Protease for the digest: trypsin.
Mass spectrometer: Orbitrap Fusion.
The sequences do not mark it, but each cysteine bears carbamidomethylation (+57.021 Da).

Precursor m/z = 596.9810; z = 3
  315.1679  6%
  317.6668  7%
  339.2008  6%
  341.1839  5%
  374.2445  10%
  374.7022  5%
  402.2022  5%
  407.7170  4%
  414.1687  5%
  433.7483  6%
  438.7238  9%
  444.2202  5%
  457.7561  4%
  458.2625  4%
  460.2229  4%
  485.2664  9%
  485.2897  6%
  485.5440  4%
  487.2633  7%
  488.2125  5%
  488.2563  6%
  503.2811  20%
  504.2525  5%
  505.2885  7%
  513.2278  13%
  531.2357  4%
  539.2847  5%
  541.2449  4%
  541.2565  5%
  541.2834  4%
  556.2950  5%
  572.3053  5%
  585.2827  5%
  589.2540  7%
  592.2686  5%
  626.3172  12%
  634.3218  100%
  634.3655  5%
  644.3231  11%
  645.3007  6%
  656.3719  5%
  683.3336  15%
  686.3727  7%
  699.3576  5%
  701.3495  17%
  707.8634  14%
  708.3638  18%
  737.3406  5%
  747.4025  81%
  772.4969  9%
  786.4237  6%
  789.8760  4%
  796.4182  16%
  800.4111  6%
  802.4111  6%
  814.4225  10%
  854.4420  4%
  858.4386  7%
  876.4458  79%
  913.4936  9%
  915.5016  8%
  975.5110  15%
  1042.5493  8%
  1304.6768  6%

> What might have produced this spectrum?
GISVQSELVEIMENIK - firm, 99%

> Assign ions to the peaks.
315.17 internal SVQ; 317.67 y5++; 339.20 b4-H2O; 374.24 y3; 438.72 y7++; 485.27 b5; 488.21 internal IMEN; 488.26 y8++; 503.28 y4; 572.31 b6; 634.32 y5; 644.32 y11-NH3++; 683.33 b7-H2O; 701.35 b7; 707.86 y12-H2O++; 708.36 y12-NH3++; 747.40 y6; 796.42 b8-H2O; 814.42 b8; 858.44 y7-H2O; 876.45 y7; 913.49 b9; 975.51 y8; 1042.55 b10; 1304.68 y11